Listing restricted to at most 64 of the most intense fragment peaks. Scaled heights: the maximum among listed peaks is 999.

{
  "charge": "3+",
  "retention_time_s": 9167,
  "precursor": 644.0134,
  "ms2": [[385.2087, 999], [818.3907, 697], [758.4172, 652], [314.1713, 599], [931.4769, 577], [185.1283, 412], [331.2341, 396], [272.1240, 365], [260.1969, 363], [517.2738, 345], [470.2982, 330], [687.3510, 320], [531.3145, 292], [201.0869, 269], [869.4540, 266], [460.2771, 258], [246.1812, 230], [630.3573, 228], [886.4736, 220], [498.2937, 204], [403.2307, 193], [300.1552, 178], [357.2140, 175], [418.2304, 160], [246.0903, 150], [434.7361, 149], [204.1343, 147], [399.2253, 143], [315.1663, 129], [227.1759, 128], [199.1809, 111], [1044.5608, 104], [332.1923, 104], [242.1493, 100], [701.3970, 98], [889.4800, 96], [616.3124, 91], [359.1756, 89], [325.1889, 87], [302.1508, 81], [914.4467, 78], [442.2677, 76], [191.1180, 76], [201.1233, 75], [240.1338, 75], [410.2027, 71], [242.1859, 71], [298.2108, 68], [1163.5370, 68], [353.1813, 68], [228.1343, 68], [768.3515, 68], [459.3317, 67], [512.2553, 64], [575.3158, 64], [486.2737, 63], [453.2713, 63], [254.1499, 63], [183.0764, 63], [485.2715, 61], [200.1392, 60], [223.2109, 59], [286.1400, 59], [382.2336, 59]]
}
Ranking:
* KIENMAMLLQGAINAQGK | secure, 99%
Modified residues: none; Monoisotopic mass: 1929.0176 Da; Precursor mass error: +0.4 ppm; Matched intensity: 37%; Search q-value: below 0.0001; Protein's organism: Chlorobaculum tepidum; Measured neutral mass: 1929.018 Da; Order not shown by the fragments: K1-I2, E3-N4, G17-K18
Interpreted peaks: 204.13 -> y2, 332.19 -> y3, 403.23 -> y4, 517.27 -> y5, 630.36 -> y6, 701.40 -> y7, 758.42 -> y8, 886.47 -> y9, 242.19 -> b2, 485.27 -> b4, 616.31 -> b5, 687.35 -> b6, 818.39 -> b7, 931.48 -> b8, 1044.56 -> b9, 315.17 -> y3-17, 869.45 -> y9-17, 914.45 -> b8-17, 242.15 -> GAI internal, 486.27 -> MLLQ internal

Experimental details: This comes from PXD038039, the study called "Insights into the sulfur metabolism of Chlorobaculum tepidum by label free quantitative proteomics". Organism of origin: Chlorobaculum tepidum TLS. The sample: material: whole cell lysate; time: 40 hours post incubation. Digestion protease: trypsin. Fragmentation was done with HCD.